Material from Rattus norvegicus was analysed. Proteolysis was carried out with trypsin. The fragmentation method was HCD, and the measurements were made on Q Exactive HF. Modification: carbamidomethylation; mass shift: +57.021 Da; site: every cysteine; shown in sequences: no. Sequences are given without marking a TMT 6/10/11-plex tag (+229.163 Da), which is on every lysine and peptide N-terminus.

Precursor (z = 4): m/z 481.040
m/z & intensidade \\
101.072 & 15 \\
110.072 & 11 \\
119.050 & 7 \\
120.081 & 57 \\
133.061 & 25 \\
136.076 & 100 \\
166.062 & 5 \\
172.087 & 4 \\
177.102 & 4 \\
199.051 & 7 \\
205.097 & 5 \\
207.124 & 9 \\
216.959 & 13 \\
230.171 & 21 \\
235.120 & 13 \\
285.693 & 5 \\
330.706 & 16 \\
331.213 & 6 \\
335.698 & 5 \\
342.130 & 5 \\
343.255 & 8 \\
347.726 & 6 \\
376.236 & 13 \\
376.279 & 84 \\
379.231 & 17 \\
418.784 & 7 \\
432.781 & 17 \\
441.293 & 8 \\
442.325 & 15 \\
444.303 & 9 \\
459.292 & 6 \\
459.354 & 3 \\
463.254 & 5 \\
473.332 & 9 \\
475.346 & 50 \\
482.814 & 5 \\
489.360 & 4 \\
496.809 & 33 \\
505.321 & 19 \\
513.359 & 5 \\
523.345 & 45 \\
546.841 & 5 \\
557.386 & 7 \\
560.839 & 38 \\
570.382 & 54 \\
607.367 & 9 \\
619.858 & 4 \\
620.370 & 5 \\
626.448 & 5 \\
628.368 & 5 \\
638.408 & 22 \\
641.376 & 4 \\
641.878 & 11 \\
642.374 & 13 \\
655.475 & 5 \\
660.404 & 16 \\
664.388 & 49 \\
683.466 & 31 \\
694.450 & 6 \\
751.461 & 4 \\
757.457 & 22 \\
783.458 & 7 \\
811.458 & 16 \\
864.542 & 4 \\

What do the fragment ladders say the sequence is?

In neutral form, the 4+ precursor at m/z 481.040 has a mass of 1920.131 Da.

The y ions, taken from the C-terminus, build up from water plus a proton (19.018):
y1 376.279: +357.261 = K(+229.16)
y2 475.346: +99.067 = V
y3 638.408: +163.062 = Y
What remains between the final y ion and the whole peptide (MH+)? 1282.73 = a gap, not read here

Take a proton (1.007) as the start and read the b series from the N-terminus:
b1 343.255: +342.248 = L/I with the terminal +229.16
b2 444.303: +101.048 = T
b3 557.386: +113.083 = L/I
b4 694.450: +137.064 = H
b5 751.461: +57.011 = G
b6 864.542: +113.081 = L/I

The complement of y 638.408 lies 419.20 from b 864.542: a gap, not read here

So far the sequence reads LTLHGL(419.20 Da)YVK, with masses in place of the unread parts. L is written for L/I.

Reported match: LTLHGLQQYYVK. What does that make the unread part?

419.20 Da is QQY, whose residues add up to 419.180.
Whole peptide: calculated 1920.124 Da, measured 1920.131.

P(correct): 99%
Assigned peaks: imm Q at 101.072; imm H at 110.072; imm Y at 136.076; cleaved tag at 230.171; b(1) at 343.255; b(4)(2+) at 347.726; b(5)(2+) at 376.236; y(1) at 376.279; b(6)(2+) at 432.781; b(2) at 444.303; y(2) at 475.346; b(7)(2+) at 496.809; b(3) at 557.386; b(8)(2+) at 560.839; y(3) at 638.408; b(9)(2+) at 642.374; b(4) at 694.450; b(5) at 751.461; y(4)-H2O at 783.458; b(6) at 864.542
Probably mixed in: LVQIPHFK, charge 3, m/z 480.64; its peaks: b(2) at 442.325; y(2) at 523.345; b(3) at 570.382; y(3) at 660.404; b(4) at 683.466; y(4) at 757.457